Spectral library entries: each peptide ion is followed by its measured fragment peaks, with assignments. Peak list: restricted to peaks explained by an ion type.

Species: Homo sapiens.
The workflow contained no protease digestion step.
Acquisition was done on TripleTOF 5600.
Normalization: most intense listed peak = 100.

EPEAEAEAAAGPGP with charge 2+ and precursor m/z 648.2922
116.072	30	y1
155.083	22	y2-H2O
173.093	33	y2
201.087	15	int(EA)
209.093	12	b2-H2O
212.103	15	int(GPG)
227.101	12	b2
270.144	100	y3
298.140	12	int(PEA)
309.156	27	y4-H2O
327.167	43	y4
338.136	34	b3-H2O
398.202	10	y5
409.174	21	b4-H2O
427.187	20	b4
538.215	11	b5-H2O
609.250	11	b6-H2O
627.270	12	b6
756.301	10	b7
809.324	8	b8-H2O
827.335	14	b8
880.379	8	b9-H2O
898.380	18	b9
969.411	25	b10
1026.448	30	b11
Estimated probability: 99%

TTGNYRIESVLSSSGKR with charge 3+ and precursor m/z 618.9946
175.110	13	a2
203.102	8	b2
360.235	4	y3
447.267	11	y4
534.298	23	y5
603.321	6	y6-H2O
604.311	6	y6-NH3
621.331	74	y6
693.333	5	b6
734.417	45	y7
833.481	7	y8
920.513	14	y9
935.466	9	b8
994.491	6	a9
1004.483	17	b9-H2O
1022.484	22	b9
1049.565	7	y10
1093.563	18	a10
1103.547	6	b10-H2O
1121.558	29	b10
1162.655	4	y11
1234.636	5	b11
1481.811	6	y13
1595.856	9	y14
1634.864	9	y15-H2O
1652.873	100	y15
1753.920	20	y16
Estimated probability: 99%